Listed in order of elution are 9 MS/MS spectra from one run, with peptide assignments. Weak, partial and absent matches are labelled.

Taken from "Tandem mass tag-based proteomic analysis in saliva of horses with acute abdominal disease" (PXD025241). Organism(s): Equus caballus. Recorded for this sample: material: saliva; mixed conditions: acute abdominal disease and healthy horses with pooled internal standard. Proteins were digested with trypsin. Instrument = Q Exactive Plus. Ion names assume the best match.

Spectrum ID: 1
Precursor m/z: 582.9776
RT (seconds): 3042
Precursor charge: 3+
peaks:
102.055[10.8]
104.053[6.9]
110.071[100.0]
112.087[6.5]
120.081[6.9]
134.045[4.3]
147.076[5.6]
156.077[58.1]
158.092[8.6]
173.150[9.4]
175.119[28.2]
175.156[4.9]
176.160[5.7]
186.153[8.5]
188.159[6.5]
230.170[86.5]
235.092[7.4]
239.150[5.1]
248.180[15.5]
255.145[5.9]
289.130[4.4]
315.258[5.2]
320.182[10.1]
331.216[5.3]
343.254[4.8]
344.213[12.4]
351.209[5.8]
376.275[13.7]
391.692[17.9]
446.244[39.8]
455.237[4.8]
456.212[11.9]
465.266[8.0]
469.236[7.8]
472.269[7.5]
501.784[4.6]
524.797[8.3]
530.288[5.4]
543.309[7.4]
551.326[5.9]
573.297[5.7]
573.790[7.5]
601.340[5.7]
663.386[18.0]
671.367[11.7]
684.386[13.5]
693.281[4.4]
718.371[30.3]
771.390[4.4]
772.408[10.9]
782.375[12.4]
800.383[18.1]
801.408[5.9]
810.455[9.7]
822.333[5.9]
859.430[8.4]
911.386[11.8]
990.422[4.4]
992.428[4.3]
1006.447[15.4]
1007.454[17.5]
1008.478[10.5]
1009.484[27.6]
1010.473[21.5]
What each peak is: 376.275 [y1+ +K[TMT6plex]], 663.386 [y4+ +GTE], 810.455 [y5+ +F], 344.213 [b1+ +[TMT6plex]-N], 472.269 [b2+ +Q], 543.309 [b3+ +A], 671.367 [b4+ +Q], 469.236 [b6++ +EH], 102.055 [immonium E], 110.071 [immonium H], 120.081 [immonium F], 230.170 [tag ion]
Peptide call: [TMT6plex]-NQAQEHFGTEK[TMT6plex] (0.90)
Elemental formula: C70[13C]8H121N19[15N]2O24 | Calculated mass: 1745.9102 Da | Precursor error: +0.4 ppm | Bonds covered: 7 of 10 | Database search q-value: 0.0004 | Neutral mass: 1745.911 Da | Stretches of unproven order: E5-H6, G8-E10

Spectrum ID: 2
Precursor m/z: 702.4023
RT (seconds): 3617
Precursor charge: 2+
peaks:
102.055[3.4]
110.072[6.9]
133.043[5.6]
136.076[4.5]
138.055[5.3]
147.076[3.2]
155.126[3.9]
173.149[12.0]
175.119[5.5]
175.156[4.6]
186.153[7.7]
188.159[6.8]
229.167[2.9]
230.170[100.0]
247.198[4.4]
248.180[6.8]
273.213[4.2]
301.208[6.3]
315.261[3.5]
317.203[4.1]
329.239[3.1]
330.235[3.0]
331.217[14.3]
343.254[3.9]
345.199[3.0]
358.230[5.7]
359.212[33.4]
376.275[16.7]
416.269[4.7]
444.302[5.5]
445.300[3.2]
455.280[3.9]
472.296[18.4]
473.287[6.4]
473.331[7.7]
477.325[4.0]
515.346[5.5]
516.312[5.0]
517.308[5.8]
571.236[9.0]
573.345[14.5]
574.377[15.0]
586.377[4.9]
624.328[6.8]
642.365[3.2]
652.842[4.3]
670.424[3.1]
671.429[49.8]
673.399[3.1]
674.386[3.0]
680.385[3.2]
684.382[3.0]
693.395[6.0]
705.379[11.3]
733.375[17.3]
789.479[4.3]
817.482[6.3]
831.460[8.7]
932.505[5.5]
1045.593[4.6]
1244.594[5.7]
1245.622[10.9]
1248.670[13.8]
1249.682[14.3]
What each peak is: 376.275 [y1+ +K[TMT6plex]], 477.325 [y2+ +T], 574.377 [y3+ +P], 671.429 [y4+ +P], 831.460 [y5+ +C[Carbamidomethyl]], 932.505 [y6+ +T], 1045.593 [y7+ +L], 359.212 [b1+ +[TMT6plex]-E], 472.296 [b2+ +L], 573.345 [b3+ +T], 733.375 [b4+ +C[Carbamidomethyl]], 331.217 [a1+], 444.302 [a2+], 705.379 [a4+], 693.395 [p-H2O++], 102.055 [immonium E], 133.043 [immonium C(cam)], 230.170 [tag ion]
Peptide call: [TMT6plex]-ELTC[Carbamidomethyl]PPTK[TMT6plex] (0.99)
Elemental formula: C56[13C]8H108N12[15N]2O18S | Calculated mass: 1402.7896 Da | Precursor error: +0.3 ppm | Bonds covered: 7 of 7 | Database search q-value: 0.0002 | Protein's organism: Equus caballus | Neutral mass: 1402.790 Da | Stretches of unproven order: none

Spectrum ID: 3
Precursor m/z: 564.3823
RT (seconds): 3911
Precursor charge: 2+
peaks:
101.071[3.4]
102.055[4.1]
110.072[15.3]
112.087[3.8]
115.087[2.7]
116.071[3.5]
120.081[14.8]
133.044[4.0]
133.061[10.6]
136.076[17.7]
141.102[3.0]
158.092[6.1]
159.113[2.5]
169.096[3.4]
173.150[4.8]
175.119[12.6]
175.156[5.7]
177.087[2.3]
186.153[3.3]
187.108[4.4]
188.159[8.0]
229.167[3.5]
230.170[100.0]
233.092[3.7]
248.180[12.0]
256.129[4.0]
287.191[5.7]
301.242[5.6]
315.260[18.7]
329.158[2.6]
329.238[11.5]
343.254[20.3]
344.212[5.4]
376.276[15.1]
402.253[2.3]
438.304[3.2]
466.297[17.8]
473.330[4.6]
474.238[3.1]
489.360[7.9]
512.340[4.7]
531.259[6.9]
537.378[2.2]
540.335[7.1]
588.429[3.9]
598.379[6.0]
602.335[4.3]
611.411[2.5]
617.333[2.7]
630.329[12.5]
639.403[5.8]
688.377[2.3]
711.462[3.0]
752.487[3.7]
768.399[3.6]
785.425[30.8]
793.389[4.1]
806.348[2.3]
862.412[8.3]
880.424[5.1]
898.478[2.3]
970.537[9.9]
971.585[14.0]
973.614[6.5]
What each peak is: 376.276 [y1+ +K[TMT6plex]], 489.360 [y2+ +L], 588.429 [y3+ +V], 287.191 [b1+ +[TMT6plex]-G], 344.212 [b2+ +G], 540.335 [b4+ +PV], 639.403 [b5+ +V], 752.487 [b6+ +L], 512.340 [a4+], 611.411 [a5+], 230.170 [tag ion]
Peptide call: [TMT6plex]-GGPVVLK[TMT6plex] (0.65)
Neutral mass: 1126.750 Da

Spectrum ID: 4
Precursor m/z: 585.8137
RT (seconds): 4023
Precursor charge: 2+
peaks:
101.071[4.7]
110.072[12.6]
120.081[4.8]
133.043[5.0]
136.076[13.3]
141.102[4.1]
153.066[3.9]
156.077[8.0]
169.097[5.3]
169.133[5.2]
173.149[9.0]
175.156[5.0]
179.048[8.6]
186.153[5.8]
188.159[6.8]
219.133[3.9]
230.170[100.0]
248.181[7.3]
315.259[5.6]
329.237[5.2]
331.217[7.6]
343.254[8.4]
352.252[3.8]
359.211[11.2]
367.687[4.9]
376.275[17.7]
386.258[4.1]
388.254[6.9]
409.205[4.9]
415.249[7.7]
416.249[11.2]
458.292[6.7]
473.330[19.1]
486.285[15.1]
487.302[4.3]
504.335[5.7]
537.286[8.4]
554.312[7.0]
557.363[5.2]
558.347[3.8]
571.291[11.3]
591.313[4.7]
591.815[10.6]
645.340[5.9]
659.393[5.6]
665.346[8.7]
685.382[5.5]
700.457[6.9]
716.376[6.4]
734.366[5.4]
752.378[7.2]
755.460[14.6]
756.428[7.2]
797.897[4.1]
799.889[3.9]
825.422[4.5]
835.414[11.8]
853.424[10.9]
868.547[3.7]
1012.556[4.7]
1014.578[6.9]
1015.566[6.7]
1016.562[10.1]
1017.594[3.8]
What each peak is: 219.133 [y2+ +LS], 537.286 [b3+ +[TMT6plex]-YSG], 665.346 [b4+ +Q], 752.378 [b5+ +S], 853.424 [b6+ +T], 734.366 [b5-H2O+], 835.414 [b6-H2O+], 101.071 [immonium Q], 136.076 [immonium Y], 230.170 [tag ion]
Peptide call: [TMT6plex]-YSGQSTVLS (0.75)
Neutral mass: 1169.613 Da

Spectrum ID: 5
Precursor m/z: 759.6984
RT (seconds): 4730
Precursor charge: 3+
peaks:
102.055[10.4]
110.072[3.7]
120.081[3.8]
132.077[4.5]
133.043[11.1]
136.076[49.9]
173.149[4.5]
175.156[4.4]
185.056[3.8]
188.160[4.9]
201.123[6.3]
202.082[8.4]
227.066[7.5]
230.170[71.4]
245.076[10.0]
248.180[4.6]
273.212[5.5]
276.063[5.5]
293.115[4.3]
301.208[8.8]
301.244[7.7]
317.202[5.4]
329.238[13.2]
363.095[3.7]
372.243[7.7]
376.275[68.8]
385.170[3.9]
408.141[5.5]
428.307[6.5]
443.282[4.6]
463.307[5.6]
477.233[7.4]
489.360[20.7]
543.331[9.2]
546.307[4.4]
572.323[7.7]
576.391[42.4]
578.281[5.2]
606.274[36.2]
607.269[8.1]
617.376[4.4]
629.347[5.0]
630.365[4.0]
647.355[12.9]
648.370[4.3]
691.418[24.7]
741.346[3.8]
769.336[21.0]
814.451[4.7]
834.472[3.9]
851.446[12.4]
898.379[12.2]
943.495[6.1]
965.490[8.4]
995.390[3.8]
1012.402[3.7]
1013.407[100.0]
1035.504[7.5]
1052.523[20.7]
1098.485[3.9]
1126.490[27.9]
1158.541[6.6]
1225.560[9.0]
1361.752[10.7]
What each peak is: 376.275 [y1+ +K[TMT6plex]], 489.360 [y2+ +L], 576.391 [y3+ +S], 691.418 [y4+ +D], 851.446 [y5+ +C[Carbamidomethyl]], 965.490 [y6+ +N], 1052.523 [y7+ +S], 317.202 [b1+ +[TMT6plex]-S], 477.233 [b2+ +C[Carbamidomethyl]], 606.274 [b3+ +E], 769.336 [b4+ +Y], 898.379 [b5+ +E], 1013.407 [b6+ +D], 1126.490 [b7+ +L], 1225.560 [b8+ +V], 1035.504 [y7-NH3+], 995.390 [b6-H2O+], 578.281 [a3+], 741.346 [a4+], 201.123 [int(SL)], 202.082 [int(SN)], 227.066 [int(ED-H2O)], 245.076 [int(ED)], 276.063 [int(C[Carbamidomethyl]D)], 293.115 [int(EY)], 363.095 [int(C[Carbamidomethyl]DS)], 408.141 [int(YED)], 102.055 [immonium E], 133.043 [immonium C(cam)], 136.076 [immonium Y], 230.170 [tag ion]
Peptide call: [TMT6plex]-SC[Carbamidomethyl]EYEDLVSNC[Carbamidomethyl]DSLK[TMT6plex] (0.99)
Elemental formula: C89[13C]8H155N21[15N]2O35S2 | Calculated mass: 2276.0706 Da | Precursor error: +1.2 ppm | Bonds covered: 14 of 14 | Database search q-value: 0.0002 | Protein's organism: Equus caballus | Neutral mass: 2276.073 Da | Stretches of unproven order: none

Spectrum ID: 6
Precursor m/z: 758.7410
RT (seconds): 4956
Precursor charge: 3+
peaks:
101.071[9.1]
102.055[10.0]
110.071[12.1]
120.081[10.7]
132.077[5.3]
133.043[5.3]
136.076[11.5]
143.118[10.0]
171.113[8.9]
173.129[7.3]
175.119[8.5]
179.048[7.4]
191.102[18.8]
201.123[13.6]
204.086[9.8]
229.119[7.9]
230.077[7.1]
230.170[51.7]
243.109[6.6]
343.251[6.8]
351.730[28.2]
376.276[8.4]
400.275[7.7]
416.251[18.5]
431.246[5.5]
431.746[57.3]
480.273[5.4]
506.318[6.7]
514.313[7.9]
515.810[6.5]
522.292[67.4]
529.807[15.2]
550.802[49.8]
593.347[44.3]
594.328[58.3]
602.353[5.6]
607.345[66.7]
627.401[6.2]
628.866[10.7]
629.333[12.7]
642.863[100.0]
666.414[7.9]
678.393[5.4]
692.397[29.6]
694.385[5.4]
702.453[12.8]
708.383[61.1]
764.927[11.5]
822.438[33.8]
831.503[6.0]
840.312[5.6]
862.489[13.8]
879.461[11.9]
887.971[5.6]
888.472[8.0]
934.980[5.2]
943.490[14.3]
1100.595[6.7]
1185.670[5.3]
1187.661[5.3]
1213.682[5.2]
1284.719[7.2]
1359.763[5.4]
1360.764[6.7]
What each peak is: 191.102 [y2+ +TA], 862.489 [b3+ +[TMT6plex]-K[TMT6plex]C[Carbamidomethyl]D], 431.746 [b3++], 480.273 [b4++ +P], 529.807 [b5++ +V], 594.328 [b6++ +E], 708.383 [b8++ +VE], 764.927 [b9++ +L], 822.438 [b10++ +D], 879.461 [b11++ +N], 943.490 [b12++ +Q], 934.980 [b12-NH3++], 101.071 [immonium Q], 102.055 [immonium E], 133.043 [immonium C(cam)], 230.170 [tag ion]
Peptide call: [TMT6plex]-K[TMT6plex]C[Carbamidomethyl]DPVEVELDNQVVTA (0.90); or [TMT6plex]-K[TMT6plex]DC[Carbamidomethyl]PVEVELDNQVVTA (0.05)
Elemental formula: C92[13C]8H166N22[15N]2O33S | Calculated mass: 2273.1979 Da | Precursor error: +1.4 ppm | Bonds covered: 10 of 15 | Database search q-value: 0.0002 | Neutral mass: 2273.201 Da | Stretches of unproven order: K1-D3, V7-E8, T15-A16

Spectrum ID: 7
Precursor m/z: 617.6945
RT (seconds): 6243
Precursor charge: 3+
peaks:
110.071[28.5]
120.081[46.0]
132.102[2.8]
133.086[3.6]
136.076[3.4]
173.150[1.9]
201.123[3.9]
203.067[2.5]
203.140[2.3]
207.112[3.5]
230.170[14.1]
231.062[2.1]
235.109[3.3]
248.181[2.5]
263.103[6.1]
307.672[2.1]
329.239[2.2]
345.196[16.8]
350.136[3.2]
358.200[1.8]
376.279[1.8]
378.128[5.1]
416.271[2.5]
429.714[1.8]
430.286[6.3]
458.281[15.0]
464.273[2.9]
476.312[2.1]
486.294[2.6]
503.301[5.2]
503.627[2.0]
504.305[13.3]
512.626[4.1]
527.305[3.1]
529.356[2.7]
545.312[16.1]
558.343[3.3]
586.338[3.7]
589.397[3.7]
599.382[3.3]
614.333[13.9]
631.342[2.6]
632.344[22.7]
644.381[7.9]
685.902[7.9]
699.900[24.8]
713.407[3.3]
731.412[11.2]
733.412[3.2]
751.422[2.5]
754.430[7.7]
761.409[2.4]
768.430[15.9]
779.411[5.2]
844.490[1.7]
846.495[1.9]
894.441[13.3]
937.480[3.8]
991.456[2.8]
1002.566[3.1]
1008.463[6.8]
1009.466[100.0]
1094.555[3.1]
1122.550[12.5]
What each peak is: 203.140 [y2+ +IA], 503.301 [y9++], 329.239 [b1+ +[TMT6plex]-V], 586.338 [b3+ +QE], 733.412 [b4+ +F], 846.495 [b5+ +L], 558.343 [b7++ +LR], 699.900 [b10++ +PGE], 768.430 [b11++ +H], 110.071 [immonium H], 120.081 [immonium F], 230.170 [tag ion]
Peptide call: [TMT6plex]-VQEFLLRPGEHIIA (0.75)
Neutral mass: 1850.062 Da

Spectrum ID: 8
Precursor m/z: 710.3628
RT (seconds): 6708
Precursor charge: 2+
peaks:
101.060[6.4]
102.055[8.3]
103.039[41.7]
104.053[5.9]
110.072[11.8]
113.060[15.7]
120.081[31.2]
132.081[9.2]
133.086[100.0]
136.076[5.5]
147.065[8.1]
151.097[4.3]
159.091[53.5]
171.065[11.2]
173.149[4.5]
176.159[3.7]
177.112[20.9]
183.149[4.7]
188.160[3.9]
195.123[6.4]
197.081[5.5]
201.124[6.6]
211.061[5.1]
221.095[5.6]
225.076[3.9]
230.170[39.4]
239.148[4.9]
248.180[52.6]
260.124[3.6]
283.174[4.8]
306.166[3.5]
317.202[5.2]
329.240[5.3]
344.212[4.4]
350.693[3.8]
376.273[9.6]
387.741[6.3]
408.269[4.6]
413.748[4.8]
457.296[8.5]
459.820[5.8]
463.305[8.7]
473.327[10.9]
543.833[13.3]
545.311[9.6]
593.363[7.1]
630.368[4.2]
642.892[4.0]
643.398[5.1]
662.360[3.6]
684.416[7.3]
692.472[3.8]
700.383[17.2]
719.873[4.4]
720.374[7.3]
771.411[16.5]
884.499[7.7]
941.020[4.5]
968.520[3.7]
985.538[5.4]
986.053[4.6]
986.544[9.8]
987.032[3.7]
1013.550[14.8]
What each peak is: 221.095 [y2+ +MA], 344.212 [b1+ +[TMT6plex]-N], 457.296 [b2+ +I], 700.383 [b4+ +QD], 771.411 [b5+ +A], 884.499 [b6+ +L], 1013.550 [b7+ +E], 102.055 [immonium E], 104.053 [immonium M], 159.091 [immonium W], 230.170 [tag ion]
Peptide call: [TMT6plex]-NIQDALEWMA (0.85)
Elemental formula: C60[13C]4H99N14[15N]O19S | Calculated mass: 1418.7067 Da | Precursor error: +3.1 ppm | Bonds covered: 7 of 9 | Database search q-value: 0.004 | Neutral mass: 1418.711 Da | Stretches of unproven order: Q3-D4, M9-A10

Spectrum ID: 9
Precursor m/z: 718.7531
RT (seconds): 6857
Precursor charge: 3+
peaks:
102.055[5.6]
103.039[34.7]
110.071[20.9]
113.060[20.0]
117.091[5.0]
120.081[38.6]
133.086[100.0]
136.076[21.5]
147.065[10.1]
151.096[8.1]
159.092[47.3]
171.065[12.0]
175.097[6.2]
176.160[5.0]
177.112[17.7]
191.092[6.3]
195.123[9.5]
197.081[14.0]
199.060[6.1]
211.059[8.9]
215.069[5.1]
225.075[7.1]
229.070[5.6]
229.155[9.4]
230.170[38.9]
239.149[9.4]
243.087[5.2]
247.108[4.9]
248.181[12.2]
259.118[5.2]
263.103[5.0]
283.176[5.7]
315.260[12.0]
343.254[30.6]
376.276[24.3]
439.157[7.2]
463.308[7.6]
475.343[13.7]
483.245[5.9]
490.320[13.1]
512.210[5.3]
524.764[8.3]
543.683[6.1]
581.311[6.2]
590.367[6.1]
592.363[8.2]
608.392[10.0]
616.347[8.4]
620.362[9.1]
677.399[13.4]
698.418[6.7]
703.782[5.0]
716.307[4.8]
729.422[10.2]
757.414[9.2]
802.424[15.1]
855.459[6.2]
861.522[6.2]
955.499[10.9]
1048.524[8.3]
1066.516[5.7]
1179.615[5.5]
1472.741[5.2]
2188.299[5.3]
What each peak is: 376.276 [y1+ +K[TMT6plex]], 475.343 [y2+ +V], 590.367 [y3+ +D], 677.399 [y4+ +S], 861.522 [y6+ +LA], 343.254 [b1+ +[TMT6plex]-I], 616.347 [b4+ +SGE], 802.424 [b5+ +W], 1179.615 [b8+ +YTI], 1048.524 [b7-H2O+], 315.260 [a1+], 102.055 [immonium E], 136.076 [immonium Y], 159.092 [immonium W], 230.170 [tag ion]
Peptide call: [TMT6plex]-ISGEWYTIILASDVK[TMT6plex] picked at isotope +1 (0.90)
Elemental formula: C95[13C]8H163N19[15N]2O28 | Calculated mass: 2152.2186 Da | Bonds covered: 9 of 14 | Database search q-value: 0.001 | Protein's organism: Equus caballus | Neutral mass: 2153.237 Da (M+1 peak) | Stretches of unproven order: S2-E4, Y6-I8, L10-A11